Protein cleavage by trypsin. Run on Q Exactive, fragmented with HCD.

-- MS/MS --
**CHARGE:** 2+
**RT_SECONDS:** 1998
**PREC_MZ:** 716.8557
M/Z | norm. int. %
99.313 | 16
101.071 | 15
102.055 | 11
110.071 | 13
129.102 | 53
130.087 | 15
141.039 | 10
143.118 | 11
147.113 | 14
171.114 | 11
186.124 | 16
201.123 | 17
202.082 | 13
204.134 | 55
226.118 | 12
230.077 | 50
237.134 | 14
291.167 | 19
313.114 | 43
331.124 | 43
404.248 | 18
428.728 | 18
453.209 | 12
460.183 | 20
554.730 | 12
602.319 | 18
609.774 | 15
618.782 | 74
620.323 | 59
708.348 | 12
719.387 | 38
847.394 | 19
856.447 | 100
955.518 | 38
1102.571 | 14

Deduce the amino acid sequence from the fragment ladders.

Neutral mass 1431.697 Da (precursor m/z 716.8557, 2+).

Start at 19.018 (water plus a proton) and follow the y series from the C-terminus:
y1 147.113: +128.095 = K
y2 204.134: +57.021 = G
y3 291.167: +87.033 = S
y4 404.248: +113.081 = L/I
y6 620.323: +216.075 = possibly C + L/I, or D + T, or E + S (order not shown)
y7 719.387: +99.064 = V
y8 856.447: +137.060 = H
y9 955.518: +99.071 = V
End of the y ladder to MH+: 477.19 = an unassigned stretch

b ions in order from the N-terminus, measured from a proton (1.007):
b2 230.077: +229.070 = possibly D + N (order not shown)
b3 331.124: +101.047 = T

The complement of y 955.518 lies 147.07 from b 331.124: F

Combined: [gap 229.070]TFVHV[gap 216.075]LSGK. These steps give only the mass of each gap. I and L are not distinguished.

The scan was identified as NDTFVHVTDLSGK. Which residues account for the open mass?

ND weighs 229.070, for the gap of 229.070.
TD weighs 216.075, for the gap of 216.075.
Total: 1431.699 Da calculated, 1431.697 Da from the precursor.

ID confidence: very strong, 99%
Identified fragments:
imm. H: 110.071
y1-18: 129.102
y1-17: 130.087
y1: 147.113
y2-18: 186.124
int(VT): 201.123
a2: 202.082
y2: 204.134
b2: 230.077
int(VH): 237.134
y3: 291.167
b3-18: 313.114
b3: 331.124
y4: 404.248
y8^2+: 428.728
int(HVTD): 453.209
b4-18: 460.183
y11^2+: 602.319
y6: 620.323
parent-17^2+: 708.348
y7: 719.387
y8: 856.447
y9: 955.518